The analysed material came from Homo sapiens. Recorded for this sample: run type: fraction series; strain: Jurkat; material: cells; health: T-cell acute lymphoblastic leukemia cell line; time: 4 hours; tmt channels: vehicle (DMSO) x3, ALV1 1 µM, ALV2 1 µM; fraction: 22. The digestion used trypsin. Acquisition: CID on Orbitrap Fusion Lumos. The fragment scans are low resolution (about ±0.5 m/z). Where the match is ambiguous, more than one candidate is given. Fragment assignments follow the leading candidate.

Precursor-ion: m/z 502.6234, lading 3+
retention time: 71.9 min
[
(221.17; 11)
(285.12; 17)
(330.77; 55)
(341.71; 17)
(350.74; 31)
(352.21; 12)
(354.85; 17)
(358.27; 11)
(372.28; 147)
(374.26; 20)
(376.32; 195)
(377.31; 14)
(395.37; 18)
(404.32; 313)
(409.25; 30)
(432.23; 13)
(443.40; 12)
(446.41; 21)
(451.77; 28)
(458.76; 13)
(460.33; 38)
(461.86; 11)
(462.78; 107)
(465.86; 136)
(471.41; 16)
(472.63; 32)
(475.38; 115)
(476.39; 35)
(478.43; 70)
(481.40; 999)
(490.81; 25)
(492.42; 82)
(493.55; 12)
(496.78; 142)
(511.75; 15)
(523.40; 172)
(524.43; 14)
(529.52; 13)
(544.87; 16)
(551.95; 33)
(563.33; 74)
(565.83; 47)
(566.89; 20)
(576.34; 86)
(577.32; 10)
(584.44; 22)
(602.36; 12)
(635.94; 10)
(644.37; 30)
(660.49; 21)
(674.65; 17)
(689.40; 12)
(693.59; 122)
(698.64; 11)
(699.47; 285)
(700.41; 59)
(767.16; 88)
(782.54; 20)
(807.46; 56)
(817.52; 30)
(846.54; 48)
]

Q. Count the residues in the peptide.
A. It has 8 residues.

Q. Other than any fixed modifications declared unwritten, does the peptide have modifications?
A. Yes, this peptide carries a TMT 6/10/11-plex tag on the N-terminus, oxidation on M5 and a TMT 6/10/11-plex tag on K8.

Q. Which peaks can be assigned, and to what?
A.
- 376.32: y1
- 523.40: y2
- 660.49: y3
- 330.77: y3++
- 807.46: y4
- 404.32: y4++
- 584.44: b3
- 699.47: b4
- 846.54: b5
- 492.42: b6++
- 496.78: p-H2O+++
- 377.31: y1 iso1
- 524.43: y2 iso1
- 700.41: b4 iso1

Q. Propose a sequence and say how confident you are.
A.
1) [TMT6plex]-QLLDM[Oxidation]HFK[TMT6plex], 99%

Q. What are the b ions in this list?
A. b3, b4, b5 and b6.